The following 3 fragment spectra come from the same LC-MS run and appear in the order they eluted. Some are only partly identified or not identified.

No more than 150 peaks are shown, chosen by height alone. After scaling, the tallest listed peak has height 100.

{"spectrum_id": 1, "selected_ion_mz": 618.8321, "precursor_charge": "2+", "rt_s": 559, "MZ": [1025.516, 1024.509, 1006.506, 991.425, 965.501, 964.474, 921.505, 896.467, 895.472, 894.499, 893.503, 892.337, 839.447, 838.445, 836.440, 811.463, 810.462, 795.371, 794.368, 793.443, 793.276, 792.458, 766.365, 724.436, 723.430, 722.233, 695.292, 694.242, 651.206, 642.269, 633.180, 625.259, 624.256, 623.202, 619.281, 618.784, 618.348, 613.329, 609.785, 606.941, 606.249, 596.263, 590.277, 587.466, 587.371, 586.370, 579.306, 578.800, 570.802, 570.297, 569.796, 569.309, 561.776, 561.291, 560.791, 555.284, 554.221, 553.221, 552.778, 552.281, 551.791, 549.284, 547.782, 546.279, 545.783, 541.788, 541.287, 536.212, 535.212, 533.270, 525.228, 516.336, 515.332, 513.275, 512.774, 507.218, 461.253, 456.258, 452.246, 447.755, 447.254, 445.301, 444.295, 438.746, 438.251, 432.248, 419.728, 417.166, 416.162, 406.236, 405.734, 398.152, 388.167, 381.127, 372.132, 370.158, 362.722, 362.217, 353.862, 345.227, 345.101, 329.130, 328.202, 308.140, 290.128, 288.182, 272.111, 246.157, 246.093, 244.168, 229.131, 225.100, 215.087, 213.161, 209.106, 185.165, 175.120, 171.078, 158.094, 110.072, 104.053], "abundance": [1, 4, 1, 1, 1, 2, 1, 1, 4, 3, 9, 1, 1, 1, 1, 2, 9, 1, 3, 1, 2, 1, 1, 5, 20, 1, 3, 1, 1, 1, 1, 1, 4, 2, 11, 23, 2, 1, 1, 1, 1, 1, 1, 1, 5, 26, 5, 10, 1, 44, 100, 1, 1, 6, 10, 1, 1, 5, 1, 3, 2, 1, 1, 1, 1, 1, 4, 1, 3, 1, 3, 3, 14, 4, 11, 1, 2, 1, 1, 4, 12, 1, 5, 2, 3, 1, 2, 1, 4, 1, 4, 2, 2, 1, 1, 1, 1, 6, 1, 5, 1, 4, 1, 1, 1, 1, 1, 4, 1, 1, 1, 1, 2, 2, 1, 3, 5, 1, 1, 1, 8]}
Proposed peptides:
1. VLEGPQSGPQPK (prob. 70%)
2. ADRSYGIQVAR as its M+1 isotope (prob. 5%)
The fragments do not clearly separate these candidates.
Annotation under the best match: 185.17 (a2), 213.16 (b2), 244.17 (y2), 419.73 (y8++), 452.25 (y4-NH3), 560.79 (y11-NH3++), 561.29 (y11-NH3++ 13C), 569.31 (y11++), 613.33 (y6), 838.45 (y8), 839.45 (y8 13C), 895.47 (y9), 1006.51 (y10-H2O), 1024.51 (y10), 1025.52 (y10 13C)

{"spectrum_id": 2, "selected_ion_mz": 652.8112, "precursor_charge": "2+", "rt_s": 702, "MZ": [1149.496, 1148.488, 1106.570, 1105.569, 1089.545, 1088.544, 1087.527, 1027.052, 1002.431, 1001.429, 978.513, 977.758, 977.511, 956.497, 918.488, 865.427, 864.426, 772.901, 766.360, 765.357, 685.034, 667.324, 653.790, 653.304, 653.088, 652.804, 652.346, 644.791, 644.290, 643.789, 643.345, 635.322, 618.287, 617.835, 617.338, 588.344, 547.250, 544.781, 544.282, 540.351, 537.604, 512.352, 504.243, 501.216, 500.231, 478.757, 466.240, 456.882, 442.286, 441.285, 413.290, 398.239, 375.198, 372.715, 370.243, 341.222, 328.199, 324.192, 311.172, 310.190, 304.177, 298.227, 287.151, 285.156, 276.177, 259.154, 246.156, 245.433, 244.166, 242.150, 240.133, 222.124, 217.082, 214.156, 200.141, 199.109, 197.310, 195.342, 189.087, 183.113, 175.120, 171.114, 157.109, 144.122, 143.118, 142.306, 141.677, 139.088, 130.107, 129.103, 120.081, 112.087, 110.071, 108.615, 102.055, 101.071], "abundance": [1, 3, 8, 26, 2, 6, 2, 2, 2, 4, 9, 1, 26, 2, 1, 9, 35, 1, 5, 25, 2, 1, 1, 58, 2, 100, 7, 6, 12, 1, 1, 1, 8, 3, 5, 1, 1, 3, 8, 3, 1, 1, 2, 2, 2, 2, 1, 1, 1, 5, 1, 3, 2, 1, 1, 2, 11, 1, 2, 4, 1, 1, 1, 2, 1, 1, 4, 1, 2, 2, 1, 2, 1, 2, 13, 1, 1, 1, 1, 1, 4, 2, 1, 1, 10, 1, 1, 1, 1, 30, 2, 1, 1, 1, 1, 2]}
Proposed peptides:
1. RFPHEMSGGMR (prob. 90%)
Annotation: 102.06 (imm(E)), 110.07 (imm(H)), 112.09 (imm(R-NH3)), 120.08 (imm(F)), 157.11 (y1-H2O), 175.12 (y1), 276.18 (a2), 287.15 (b2-NH3), 304.18 (b2), 500.23 (b9++), 501.22 (y9++), 643.79 (prec-H2O++), 644.29 (prec-NH3++), 644.79 (prec-NH3++ 13C), 652.80 (prec++), 653.30 (prec++ 13C), 667.32 (b5), 1001.43 (y9), 1002.43 (y9 13C), 1148.49 (y10), 1149.50 (y10 13C)
Looks chimeric with: AKQIVFNEEAR [z=2] - 200.14 (b2), 246.16 (y2), 328.20 (b3), 375.20 (y3), 441.29 (b4), 504.24 (y4), 540.35 (b5), 618.29 (y5), 765.36 (y6), 864.43 (y7), 977.51 (y8), 1105.57 (y9)

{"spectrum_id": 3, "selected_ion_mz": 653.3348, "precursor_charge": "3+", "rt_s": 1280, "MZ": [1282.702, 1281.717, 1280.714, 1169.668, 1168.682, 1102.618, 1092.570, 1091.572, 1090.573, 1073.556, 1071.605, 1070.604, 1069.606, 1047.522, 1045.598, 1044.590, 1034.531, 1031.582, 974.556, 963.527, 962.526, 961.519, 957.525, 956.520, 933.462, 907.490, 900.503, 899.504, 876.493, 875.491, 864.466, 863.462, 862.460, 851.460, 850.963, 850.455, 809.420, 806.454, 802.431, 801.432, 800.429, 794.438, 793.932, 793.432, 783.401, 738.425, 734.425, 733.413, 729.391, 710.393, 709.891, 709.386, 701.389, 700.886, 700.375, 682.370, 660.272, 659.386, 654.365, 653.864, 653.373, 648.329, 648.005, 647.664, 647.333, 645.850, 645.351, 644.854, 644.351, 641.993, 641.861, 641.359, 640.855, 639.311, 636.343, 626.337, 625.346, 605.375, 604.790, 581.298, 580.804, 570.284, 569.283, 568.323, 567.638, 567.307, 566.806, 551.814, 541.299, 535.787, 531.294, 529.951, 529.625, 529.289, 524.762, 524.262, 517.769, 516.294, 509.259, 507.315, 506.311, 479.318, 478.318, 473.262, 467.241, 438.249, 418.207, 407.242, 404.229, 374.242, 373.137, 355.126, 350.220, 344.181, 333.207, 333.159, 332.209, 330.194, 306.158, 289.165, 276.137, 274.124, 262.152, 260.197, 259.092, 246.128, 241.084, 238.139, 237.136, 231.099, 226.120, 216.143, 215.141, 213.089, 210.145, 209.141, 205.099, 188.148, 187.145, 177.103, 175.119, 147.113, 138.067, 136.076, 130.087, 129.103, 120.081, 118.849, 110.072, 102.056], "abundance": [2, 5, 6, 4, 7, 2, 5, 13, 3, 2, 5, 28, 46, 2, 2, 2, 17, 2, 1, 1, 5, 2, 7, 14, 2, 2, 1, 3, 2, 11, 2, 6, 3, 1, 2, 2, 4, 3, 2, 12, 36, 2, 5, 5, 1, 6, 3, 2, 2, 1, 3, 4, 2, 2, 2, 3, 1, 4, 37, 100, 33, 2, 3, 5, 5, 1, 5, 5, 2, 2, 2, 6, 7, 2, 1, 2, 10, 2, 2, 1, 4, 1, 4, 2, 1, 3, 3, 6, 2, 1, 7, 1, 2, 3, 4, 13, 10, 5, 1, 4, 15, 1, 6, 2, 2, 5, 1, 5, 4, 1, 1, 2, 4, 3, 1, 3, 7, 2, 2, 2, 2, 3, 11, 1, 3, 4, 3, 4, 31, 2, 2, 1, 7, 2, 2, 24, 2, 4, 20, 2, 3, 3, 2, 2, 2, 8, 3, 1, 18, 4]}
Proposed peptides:
1. EENPAHPIYTFKLENR (prob. 99%)
Annotation: 102.06 (a1), 110.07 (imm(H)), 120.08 (imm(F)), 136.08 (imm(Y)), 175.12 (y1), 231.10 (a2), 241.08 (b2-H2O), 259.09 (b2), 289.17 (y2), 330.19 (y5++), 355.13 (b3-H2O), 373.14 (b3), 418.21 (y3), 529.29 (y13+++), 529.63 (y13+++ 13C), 531.29 (y4), 535.79 (y8++), 567.31 (y14+++), 567.64 (y14+++ 13C), 640.86 (y10++), 641.36 (y10++ 13C), 641.86 (y10++ 13C2), 647.33 (prec-H2O+++), 647.66 (prec-H2O+++ 13C), 659.39 (y5), 660.27 (b6-H2O), 700.38 (y11-H2O++), 700.89 (y11-NH3++), 701.39 (y11-NH3++ 13C), 709.39 (y11++), 709.89 (y11++ 13C), 710.39 (y11++ 13C2), 793.43 (y13++), 793.93 (y13++ 13C), 794.44 (y13++ 13C2), 806.45 (y6), 850.46 (y14++), 850.96 (y14++ 13C), 851.46 (y14++ 13C2), 907.49 (y7), 1280.71 (y10), 1281.72 (y10 13C)
Looks chimeric with: HVLGVPVLGGDSR [z=2] - 237.14 (b2), 262.15 (y2), 350.22 (b3), 407.24 (b4), 506.31 (b5), 800.43 (y8), 956.52 (y10), 1044.59 (b11), 1069.61 (y11)

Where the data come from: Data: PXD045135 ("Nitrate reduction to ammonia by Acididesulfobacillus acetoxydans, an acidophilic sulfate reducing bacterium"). The analysed material came from Acididesulfobacillus acetoxydans. Experimental condition: strain: DSM 29876; material: cells; medium: anoxic basal medium with glycerol and yeast extract; time: mid-exponential phase; treatment: nitrate as electron acceptor (20 mM nitrate). Protease: trypsin. Spectra were acquired by HCD fragmentation; the instrument was Orbitrap Exploris 480.